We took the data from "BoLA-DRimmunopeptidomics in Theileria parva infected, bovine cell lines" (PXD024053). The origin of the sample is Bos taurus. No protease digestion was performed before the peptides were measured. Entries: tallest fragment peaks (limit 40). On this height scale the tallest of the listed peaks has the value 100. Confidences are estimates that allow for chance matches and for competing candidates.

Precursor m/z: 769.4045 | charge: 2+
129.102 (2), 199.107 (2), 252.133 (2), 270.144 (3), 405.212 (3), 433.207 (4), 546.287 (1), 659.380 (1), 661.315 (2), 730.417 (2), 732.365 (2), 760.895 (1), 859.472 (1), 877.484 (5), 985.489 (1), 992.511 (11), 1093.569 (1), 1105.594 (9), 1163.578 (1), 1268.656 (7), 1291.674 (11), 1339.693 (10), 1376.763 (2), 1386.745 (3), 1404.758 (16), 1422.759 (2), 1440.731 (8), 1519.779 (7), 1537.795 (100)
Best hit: PTAYIDFARQKLD
Confidence: confident, 99%
PTMs: none
Chemical formula: C70H108N18O21
Mass error: +0.5 ppm
Bonds covered: 11 of 12
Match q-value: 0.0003
Protein: Triosephosphate isomerase (TPI1, Q5E956)
Position in protein: 45-57
Neutral mass: 1536.794 Da
What each peak is:
* 659.380 = y5
* 730.417 = y6
* 877.484 = y7
* 992.511 = y8
* 1105.594 = y9
* 1268.656 = y10
* 1339.693 = y11
* 1440.731 = y12
* 199.107 = b2
* 270.144 = b3
* 433.207 = b4
* 546.287 = b5
* 661.315 = b6
* 1163.578 = b10
* 1291.674 = b11
* 1404.758 = b12
* 859.472 = y7-H2O
* 252.133 = b3-H2O
* 1386.745 = b12-H2O
* 405.212 = a4
* 1376.763 = a12
* 1537.795 = parent